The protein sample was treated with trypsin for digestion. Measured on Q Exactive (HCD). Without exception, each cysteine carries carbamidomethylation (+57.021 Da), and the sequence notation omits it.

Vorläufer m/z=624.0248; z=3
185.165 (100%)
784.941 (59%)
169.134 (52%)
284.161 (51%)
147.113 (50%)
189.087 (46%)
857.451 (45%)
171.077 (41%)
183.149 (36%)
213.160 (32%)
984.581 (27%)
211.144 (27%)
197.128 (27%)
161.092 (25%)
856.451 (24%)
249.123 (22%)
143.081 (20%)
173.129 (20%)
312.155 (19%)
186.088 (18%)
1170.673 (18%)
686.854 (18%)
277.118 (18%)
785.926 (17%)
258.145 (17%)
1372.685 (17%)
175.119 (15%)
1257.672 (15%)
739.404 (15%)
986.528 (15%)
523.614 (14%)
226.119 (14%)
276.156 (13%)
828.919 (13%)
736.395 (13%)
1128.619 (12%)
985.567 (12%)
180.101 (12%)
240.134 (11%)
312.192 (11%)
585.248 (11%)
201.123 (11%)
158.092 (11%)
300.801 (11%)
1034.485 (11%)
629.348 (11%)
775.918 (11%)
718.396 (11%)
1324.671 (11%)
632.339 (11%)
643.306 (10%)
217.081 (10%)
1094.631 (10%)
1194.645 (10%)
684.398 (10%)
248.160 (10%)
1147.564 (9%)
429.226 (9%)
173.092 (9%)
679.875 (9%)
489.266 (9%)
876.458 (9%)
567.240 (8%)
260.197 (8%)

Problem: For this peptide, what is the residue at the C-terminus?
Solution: Lysine (K)

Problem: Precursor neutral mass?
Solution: 1869.053 Da, found by subtracting 1.00728 from the m/z and multiplying the difference by 3.

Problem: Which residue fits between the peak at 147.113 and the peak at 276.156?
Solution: Here the gap is 129.043, a match for glutamate (E) with its residue mass of 129.043.

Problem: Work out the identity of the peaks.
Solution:
ion	m/z
y(1)	147.113
y(2)	276.156
y(6)	718.396
y(10)	1170.673
y(11)^2	629.348
y(12)^2	679.875
y(14)^2	784.941
b(2)	189.087
y(2)-H2O	258.145
b(2)-H2O	171.077
b(3)-H2O	284.161
b(12)-H2O^2	632.339
b(14)-H2O^2	739.404
a(2)	161.092
int PLT	312.192

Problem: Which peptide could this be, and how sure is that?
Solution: TSIPLTSPQKVELTVEK
Posterior probability: 99%

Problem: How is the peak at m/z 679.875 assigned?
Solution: The signal at m/z 679.875 corresponds to y(12)^2, namely the last 12 residues (TSPQKVELTVEK), charge 2+.